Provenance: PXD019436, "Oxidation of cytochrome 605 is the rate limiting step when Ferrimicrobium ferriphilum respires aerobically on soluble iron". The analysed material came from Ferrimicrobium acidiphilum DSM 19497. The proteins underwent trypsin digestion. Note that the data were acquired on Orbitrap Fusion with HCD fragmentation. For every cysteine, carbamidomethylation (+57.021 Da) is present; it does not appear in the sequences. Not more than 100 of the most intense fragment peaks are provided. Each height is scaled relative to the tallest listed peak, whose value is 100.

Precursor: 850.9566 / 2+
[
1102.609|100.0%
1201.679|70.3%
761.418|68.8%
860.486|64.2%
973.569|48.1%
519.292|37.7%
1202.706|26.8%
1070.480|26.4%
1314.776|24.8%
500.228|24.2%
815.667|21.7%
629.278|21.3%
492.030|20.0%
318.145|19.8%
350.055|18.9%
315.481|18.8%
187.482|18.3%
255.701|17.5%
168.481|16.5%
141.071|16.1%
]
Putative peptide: AADELVELVELSSGLR 0.90
Modifications: none
Formula: C73H125N19O27
Monoisotopic mass: 1699.8992 Da
Precursor error: -0.3 ppm
Matched intensity: 64%
Bonds covered: 7 of 15
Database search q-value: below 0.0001
Protein: MerR family regulatory protein (FEAC_03430, A0A0D8FXU3)
Protein positions: 197-212
Observed mass: 1699.899 Da
Order taken from the database: A1-E4, E10-L11, S12-R16
Fragment ions: 519.292 [y5]; 761.418 [y7]; 860.486 [y8]; 973.569 [y9]; 1102.609 [y10]; 1201.679 [y11]; 1314.776 [y12]; 500.228 [b5]